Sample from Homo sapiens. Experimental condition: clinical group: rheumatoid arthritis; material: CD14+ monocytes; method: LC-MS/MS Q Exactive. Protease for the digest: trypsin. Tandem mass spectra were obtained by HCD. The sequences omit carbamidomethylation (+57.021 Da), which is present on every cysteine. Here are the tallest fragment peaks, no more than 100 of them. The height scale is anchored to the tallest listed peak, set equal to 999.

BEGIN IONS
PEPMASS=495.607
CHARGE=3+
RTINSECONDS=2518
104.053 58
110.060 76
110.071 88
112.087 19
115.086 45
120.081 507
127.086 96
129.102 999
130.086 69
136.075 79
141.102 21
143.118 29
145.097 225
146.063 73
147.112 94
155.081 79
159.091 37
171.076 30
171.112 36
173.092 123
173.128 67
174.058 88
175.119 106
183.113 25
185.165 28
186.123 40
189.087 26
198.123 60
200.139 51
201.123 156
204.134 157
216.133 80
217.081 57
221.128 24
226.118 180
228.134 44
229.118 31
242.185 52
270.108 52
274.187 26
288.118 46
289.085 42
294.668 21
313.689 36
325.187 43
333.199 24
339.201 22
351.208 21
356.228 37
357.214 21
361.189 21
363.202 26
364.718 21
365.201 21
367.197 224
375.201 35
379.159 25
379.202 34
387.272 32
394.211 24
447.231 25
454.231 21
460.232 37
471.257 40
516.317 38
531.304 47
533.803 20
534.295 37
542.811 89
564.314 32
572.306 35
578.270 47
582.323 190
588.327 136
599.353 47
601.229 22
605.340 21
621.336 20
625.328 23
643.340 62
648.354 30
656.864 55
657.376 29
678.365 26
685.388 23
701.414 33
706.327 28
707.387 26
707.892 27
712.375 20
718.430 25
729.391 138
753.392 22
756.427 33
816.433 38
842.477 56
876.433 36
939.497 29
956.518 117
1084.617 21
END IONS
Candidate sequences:
* ATDLKNLFSKYGK | 99%
Modified residues: none
Theoretical neutral mass: 1483.8035 Da
Share of listed intensity explained: 66%
Precursor neutral mass: 1483.799 Da
Residues whose order the peaks leave open: S9-K10
Peak identities: y1 147.112 | y2 204.134 | y3 367.197 | y5 582.323 | y6 729.391 | y6++ 365.201 | y7 842.477 | y8 956.518 | y9 1084.617 | y9++ 542.811 | y10++ 599.353 | y11++ 656.864 | y12++ 707.387 | b2 173.092 | b3 288.118 | b6 643.340 | b7 756.427 | y1-H2O 129.102 | y1-NH3 130.086 | y2-H2O 186.123 | y5-H2O 564.314 | y8-NH3 939.497 | y9-H2O++ 533.803 | y9-NH3++ 534.295 | y11-NH3++ 648.354 | b2-H2O 155.081 | b3-H2O 270.108 | b6-H2O 625.328 | a2 145.097 | internal-TD-CO 189.087 | internal-SK-H2O 198.123 | internal-NL-CO 200.139 | internal-DL-CO 201.123 | internal-SK 216.133 | internal-TD 217.081 | internal-NL 228.134 | internal-DL 229.118 | internal-LK 242.185 | internal-LKN 356.228 | internal-DLK 357.214 | internal-FSK 363.202 | internal-NLF 375.201 | internal-DLKN 471.257 | immonium F 120.081 | immonium Y 136.075 | y12++ iso1 707.892